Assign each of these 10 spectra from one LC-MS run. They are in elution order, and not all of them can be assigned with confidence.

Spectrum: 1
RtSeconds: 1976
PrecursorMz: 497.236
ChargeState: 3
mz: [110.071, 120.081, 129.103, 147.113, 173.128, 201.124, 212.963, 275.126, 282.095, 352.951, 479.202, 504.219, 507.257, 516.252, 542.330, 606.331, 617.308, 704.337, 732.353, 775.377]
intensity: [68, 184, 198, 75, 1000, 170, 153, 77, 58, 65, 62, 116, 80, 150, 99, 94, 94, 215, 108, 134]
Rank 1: SLEEAANASLGHM(+31.99)K (confidence 85%); else another sequence or form (confidence 15%)
Modifications: dioxidation on M13; Calculated mass: 1488.6879 Da; Bond coverage: 7 of 13; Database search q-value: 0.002
Assignments:
110.071	immonium H
129.103	y1-H2O
147.113	y1
173.128	a2
201.124	b2
504.219	y4
516.252	y10++
617.308	y5
704.337	y6
775.377	y7

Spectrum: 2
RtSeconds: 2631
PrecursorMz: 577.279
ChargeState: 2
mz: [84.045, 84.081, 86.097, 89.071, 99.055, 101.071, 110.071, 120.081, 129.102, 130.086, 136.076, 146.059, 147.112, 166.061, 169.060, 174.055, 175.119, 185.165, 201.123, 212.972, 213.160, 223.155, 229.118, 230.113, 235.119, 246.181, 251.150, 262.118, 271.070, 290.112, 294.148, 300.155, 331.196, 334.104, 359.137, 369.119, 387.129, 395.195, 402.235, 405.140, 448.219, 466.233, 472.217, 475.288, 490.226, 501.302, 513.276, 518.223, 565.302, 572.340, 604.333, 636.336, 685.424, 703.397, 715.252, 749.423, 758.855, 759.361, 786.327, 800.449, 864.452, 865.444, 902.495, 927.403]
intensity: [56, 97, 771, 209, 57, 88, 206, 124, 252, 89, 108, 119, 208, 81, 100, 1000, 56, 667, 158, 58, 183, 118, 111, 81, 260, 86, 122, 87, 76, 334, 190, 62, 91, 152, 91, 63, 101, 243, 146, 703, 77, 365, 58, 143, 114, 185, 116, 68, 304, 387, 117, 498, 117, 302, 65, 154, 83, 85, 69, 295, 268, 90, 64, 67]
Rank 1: AW(+31.99)DIAVATM(+15.99)K (confidence 90%)
Modifications: dioxidation on W2 and oxidation on M9; Calculated mass: 1152.5485 Da; Bond coverage: 8 of 9; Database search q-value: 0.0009
Assignments:
84.081	immonium K-NH3
86.097	immonium L/I
129.102	y1-H2O
130.086	y1-NH3
147.112	y1
262.118	a2
290.112	b2
294.148	y2
300.155	internal DIA
331.196	y3-CH4SO
387.129	b3-H2O
395.195	y3
402.235	y4-CH4SO
405.140	b3
448.219	y4-H2O
466.233	y4
490.226	a4
501.302	y5-CH4SO
518.223	b4
565.302	y5
572.340	y6-CH4SO
636.336	y6
685.424	y7-CH4SO
749.423	y7
759.361	b7
800.449	y8-CH4SO
864.452	y8

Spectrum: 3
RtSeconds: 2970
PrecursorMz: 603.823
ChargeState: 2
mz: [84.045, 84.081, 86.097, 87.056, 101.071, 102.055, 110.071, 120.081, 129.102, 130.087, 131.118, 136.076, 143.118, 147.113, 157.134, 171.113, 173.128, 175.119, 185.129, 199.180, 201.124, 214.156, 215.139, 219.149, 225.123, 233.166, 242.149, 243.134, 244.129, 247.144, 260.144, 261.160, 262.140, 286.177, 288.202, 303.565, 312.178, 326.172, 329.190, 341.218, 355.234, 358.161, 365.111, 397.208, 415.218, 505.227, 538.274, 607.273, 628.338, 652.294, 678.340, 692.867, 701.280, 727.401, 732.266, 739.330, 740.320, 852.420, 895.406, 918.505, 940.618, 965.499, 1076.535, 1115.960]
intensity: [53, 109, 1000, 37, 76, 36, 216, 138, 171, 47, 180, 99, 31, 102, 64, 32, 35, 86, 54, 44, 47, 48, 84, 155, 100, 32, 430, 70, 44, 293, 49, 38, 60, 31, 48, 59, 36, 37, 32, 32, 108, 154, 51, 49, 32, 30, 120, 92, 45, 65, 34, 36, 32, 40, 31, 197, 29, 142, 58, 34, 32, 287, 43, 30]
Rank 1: IQLISNM(+31.99)LDK (confidence 85%); else another sequence or form (confidence 15%)
Modifications: dioxidation on M7; Calculated mass: 1205.6326 Da; Bond coverage: 6 of 9; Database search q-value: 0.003
Assignments:
84.045	immonium Q-NH3
84.081	immonium K-NH3
86.097	immonium L/I
87.056	immonium N
101.071	immonium Q
129.102	y1-H2O
130.087	y1-NH3
147.113	y1
173.128	internal IS-CO
201.124	internal IS
214.156	a2
225.123	b2-NH3
242.149	b2
244.129	y2-H2O
262.140	y2
355.234	b3
365.111	internal SNM(+31.99)
538.274	y9-H2O++
652.294	y5
739.330	y6
852.420	y7
965.499	y8
1076.535	y9-NH3

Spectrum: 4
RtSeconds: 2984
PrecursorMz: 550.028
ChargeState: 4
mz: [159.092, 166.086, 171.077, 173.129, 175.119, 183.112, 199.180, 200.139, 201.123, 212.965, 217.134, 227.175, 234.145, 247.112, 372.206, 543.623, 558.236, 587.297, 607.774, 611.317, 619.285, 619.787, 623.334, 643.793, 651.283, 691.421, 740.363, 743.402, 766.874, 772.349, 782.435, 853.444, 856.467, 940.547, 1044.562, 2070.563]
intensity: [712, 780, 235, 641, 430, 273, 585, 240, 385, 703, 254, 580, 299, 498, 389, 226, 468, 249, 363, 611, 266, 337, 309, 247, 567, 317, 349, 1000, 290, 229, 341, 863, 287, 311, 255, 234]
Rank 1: ILQVAQELSVEDM(+15.99)HQFHR via the M+1 peak (confidence 70%); else ILQVAQELSVEDMH(+15.99)QFHR via the M+1 peak (confidence 15%); else another sequence or form (confidence 15%)
These differ only in where the modification sits.
Assignments under the best match:
175.119	y1
199.180	a2
227.175	b2
558.236	y8++
587.297	y4
607.774	y9++
619.285	y10-CH4SO++
619.787	y10-CH4SO++ isotope
651.283	y10++
772.349	y12++
782.435	b7

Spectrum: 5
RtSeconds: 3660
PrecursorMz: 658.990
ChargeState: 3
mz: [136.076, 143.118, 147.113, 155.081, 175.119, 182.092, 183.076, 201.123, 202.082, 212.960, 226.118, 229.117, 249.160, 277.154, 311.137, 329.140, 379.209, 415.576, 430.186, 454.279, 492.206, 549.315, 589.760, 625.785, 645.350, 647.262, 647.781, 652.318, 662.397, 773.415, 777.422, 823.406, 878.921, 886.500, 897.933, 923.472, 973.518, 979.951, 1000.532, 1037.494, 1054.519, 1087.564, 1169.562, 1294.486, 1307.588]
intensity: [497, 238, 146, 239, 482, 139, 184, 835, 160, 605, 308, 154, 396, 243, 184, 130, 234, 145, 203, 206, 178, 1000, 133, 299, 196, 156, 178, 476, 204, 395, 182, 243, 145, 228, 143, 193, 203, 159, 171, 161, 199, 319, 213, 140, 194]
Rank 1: QAEPQLHDYNDLGLFGR via the M+2 peak (confidence 95%)
Modifications: none; Calculated mass: 1971.9439 Da; Bond coverage: 8 of 16; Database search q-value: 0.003
Assignments:
136.076	immonium Y
175.119	y1
182.092	b2-H2O
183.076	b2-NH3
201.123	internal DL-CO
226.118	internal PQ
229.117	internal DL
311.137	b3-H2O
329.140	b3
379.209	y3
549.315	y5
589.760	b10-H2O++
647.781	b11-NH3++
652.318	parent-H2O+++
662.397	y6
777.422	y7
878.921	y15-NH3++
1037.494	y9-NH3
1054.519	y9
1169.562	y10

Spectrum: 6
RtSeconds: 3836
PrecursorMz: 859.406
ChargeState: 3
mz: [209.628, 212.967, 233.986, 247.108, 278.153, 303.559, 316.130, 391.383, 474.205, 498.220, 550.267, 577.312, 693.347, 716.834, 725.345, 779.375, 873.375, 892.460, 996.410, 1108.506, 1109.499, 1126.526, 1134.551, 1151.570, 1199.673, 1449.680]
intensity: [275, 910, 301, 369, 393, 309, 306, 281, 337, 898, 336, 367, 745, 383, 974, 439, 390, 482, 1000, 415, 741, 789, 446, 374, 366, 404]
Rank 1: QYQAAAHQDIPAM(+15.99)NQLSDWLMK via the M+1 peak (confidence 85%); else another sequence or form (confidence 15%)
Modifications: oxidation on M13; Calculated mass: 2574.1995 Da; Bond coverage: 6 of 21; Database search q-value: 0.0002
Assignments:
278.153	y2
316.130	internal PAM(+15.99)
498.220	b9-H2O++
577.312	y4
693.347	y12-CH4SO++
716.834	y12-NH3++
725.345	y12++
779.375	y6
892.460	y7
996.410	b9-NH3
1108.506	b10-H2O
1109.499	b10-NH3
1126.526	b10
1134.551	y9
1449.680	y12

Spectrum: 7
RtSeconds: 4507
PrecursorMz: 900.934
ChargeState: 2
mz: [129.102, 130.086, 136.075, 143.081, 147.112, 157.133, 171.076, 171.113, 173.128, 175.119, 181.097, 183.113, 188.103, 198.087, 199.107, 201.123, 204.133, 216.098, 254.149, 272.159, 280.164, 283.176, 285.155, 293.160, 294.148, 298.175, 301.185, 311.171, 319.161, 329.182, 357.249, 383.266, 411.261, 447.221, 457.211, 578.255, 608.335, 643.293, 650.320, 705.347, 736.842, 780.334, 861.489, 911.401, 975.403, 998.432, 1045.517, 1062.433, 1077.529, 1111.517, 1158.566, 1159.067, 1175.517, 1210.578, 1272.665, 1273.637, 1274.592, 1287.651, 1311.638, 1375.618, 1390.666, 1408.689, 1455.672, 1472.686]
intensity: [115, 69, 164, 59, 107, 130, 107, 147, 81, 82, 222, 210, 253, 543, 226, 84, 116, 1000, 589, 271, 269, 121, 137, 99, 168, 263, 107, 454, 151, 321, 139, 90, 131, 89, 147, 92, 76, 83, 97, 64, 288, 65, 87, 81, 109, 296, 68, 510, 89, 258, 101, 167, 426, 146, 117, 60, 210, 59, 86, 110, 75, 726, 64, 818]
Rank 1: NTLPTVISNW(+31.99)WYM(+15.99)K (confidence 85%); else another sequence or form (confidence 15%)
Modifications: dioxidation on W10 and oxidation on M13; Calculated mass: 1799.8553 Da; Bond coverage: 10 of 13; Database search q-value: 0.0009
Assignments:
129.102	y1-H2O
130.086	y1-NH3
136.075	immonium Y
147.112	y1
171.113	internal PT-CO
173.128	internal TV-CO
181.097	internal PT-H2O
183.113	internal TV-H2O
188.103	a2
198.087	b2-H2O
199.107	internal PT
201.123	internal TV
216.098	b2
280.164	internal PTV-H2O
294.148	y2
298.175	internal PTV
301.185	a3
311.171	b3-H2O
329.182	b3
411.261	internal LPTV
457.211	y3
608.335	b6-H2O
643.293	y4
736.842	y11++
911.401	y6-CH4SO
975.403	y6
998.432	y7-CH4SO
1062.433	y7
1111.517	y8-CH4SO
1175.517	y8
1274.592	y9
1311.638	y10-CH4SO
1408.689	y11-CH4SO
1455.672	y11-NH3
1472.686	y11

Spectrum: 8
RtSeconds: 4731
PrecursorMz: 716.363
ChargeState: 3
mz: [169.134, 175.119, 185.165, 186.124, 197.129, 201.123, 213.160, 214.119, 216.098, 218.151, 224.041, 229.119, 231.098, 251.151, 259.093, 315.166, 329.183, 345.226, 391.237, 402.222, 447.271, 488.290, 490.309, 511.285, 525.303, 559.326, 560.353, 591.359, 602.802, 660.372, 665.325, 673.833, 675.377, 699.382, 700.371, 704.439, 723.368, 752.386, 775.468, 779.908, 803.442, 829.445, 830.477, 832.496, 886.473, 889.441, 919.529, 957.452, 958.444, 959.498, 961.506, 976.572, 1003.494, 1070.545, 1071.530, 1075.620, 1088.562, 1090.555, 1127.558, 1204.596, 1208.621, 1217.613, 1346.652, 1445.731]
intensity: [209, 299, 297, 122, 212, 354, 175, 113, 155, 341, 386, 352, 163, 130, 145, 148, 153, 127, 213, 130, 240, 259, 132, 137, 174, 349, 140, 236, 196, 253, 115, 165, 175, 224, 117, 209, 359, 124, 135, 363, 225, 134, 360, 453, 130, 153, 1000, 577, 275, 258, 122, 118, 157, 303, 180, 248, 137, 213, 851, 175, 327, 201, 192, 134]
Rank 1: VESSALELTEEELGTAE(+14.02)AVR (confidence 90%)
Modifications: methylation on E17; Calculated mass: 2146.0641 Da; Bond coverage: 11 of 19; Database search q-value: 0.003
Assignments:
175.119	y1
201.123	a2
229.119	b2
345.226	y3
488.290	y4
559.326	y5
660.372	y6
699.382	y7-H2O
700.371	y7-NH3
829.445	b8
830.477	y8
959.498	y9
1070.545	y10-H2O
1071.530	y10-NH3
1088.562	y10
1217.613	y11

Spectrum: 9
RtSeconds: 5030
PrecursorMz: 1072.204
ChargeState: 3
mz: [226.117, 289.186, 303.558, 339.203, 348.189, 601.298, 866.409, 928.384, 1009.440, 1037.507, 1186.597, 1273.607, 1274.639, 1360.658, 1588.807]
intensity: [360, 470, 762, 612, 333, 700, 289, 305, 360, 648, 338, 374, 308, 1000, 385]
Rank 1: YIAYSDGASVLPQLFDLSSDPDELTNIAAK via the M+1 peak (confidence 60%); else another sequence or form (confidence 40%)
Assignments:
226.117	internal PQ
289.186	y3
339.203	internal LPQ
348.189	b3
601.298	internal PQLFD
928.384	b9
1009.440	b10-H2O
1037.507	y19++
1186.597	y11
1273.607	y12
1360.658	y13

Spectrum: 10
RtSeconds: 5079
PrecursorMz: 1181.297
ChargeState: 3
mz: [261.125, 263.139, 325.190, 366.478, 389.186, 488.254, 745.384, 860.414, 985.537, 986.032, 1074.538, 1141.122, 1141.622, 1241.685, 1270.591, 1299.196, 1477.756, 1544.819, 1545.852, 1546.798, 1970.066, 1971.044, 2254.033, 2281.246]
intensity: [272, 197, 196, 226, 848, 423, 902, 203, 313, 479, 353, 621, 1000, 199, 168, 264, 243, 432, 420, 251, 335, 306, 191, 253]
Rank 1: M(+15.99)IQVVDEIDSIPTLPN(+0.98)LTPLFITIDPERDTK via the M+1 peak (confidence 80%); else M(+15.99)IQVVDEIDSIPTLPNLTPLFITIDPERDTK via the M+2 peak (confidence 10%)
A deamidated peptide is hard to tell from a heavier isotope of the unmodified one.
Assignments under the best match:
261.125	b2
325.190	b3-CH4SO
389.186	b3
488.254	b4
745.384	y6
860.414	y7
986.032	y17++
1074.538	y9
1141.622	y20++
1241.685	y22++
1299.196	y23++
1477.756	y26++
1544.819	y13
1971.044	y17

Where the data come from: The biological material was derived from Bos taurus. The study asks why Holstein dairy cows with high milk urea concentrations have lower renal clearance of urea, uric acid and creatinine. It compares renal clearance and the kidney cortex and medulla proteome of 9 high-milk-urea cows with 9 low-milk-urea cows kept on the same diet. The sample: strain: German Holstein; material: kidney cortex and medulla; medium: total mixed ration, 15% crude protein. Protein digestion was performed with trypsin. The instrument used was Q Exactive HF.